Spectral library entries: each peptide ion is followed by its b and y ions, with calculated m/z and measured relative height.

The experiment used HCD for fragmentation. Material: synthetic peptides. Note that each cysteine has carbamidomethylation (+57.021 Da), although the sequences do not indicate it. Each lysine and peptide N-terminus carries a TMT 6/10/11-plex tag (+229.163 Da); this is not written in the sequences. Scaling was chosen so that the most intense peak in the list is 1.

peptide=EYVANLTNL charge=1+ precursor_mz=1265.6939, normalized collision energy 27
359.213, 0.180 "b1"
522.276, 0.400 "b2"
621.345, 0.730 "b3"
692.382, 0.680 "b4"
806.425, 0.840 "b5"
907.488, 0.040 "y8"
919.509, 1.000 "b6"
1020.556, 0.690 "b7"
1134.599, 0.430 "b8"

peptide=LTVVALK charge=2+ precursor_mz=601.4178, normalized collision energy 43
343.254, 0.970 "b1"
376.276, 1.000 "y1"
430.294, 0.010 "y6++"
444.302, 0.970 "b2"
489.360, 0.500 "y2"
543.370, 0.870 "b3"
560.397, 0.740 "y3"
642.439, 0.690 "b4"
659.465, 0.510 "y4"
713.476, 0.540 "b5"
758.534, 0.170 "y5"
826.560, 0.140 "b6"
859.581, 0.310 "y6"

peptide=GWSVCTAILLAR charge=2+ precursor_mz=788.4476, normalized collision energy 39
175.119, 1.000 "y1"
246.156, 0.160 "y2"
287.192, 0.670 "b1"
359.240, 0.130 "y3"
472.324, 0.140 "y4"
473.271, 0.280 "b2"
560.303, 0.600 "b3"
585.408, 0.100 "y5"
656.445, 0.140 "y6"
659.371, 0.540 "b4"
757.493, 0.150 "y7"
819.402, 0.280 "b5"
917.524, 0.240 "y8"
920.450, 0.380 "b6"
991.487, 0.860 "b7"
1016.592, 0.150 "y9"
1103.624, 0.310 "y10"
1104.571, 0.480 "b8"
1217.655, 0.150 "b9"
1289.703, 0.100 "y11"
1330.739, 0.080 "b10"